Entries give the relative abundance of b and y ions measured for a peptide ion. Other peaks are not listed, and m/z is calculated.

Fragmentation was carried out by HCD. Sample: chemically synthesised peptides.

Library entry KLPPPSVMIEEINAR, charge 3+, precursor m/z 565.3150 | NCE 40
175.119 58 y1,
242.186 6 b2,
246.156 12 y2,
339.239 7 b3,
360.199 25 y3,
436.292 6 b4,
473.283 47 y4,
581.300 3 y10++,
602.326 64 y5,
620.377 13 b6,
678.353 7 y12++,
719.445 28 b7,
731.368 100 y6,
844.452 49 y7,
850.486 15 b8,
975.493 18 y8,
1074.561 3 y9,
1161.593 2 y10,
1258.646 3 y11

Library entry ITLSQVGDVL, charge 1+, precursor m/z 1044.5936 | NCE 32
215.139 100 b2,
415.255 65 b4,
502.287 50 y5,
543.314 71 b5,
642.382 82 b6,
814.430 51 b8

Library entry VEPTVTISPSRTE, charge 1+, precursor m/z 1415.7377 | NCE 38
229.118 26 b2,
249.108 10 y2,
326.171 6 b3,
405.209 15 y3,
427.219 17 b4,
492.241 11 y4,
526.287 7 b5,
589.294 35 y5,
627.335 8 b6,
676.326 27 y6,
789.410 11 y7,
890.458 11 y8,
1167.637 7 b11,
1187.627 100 y11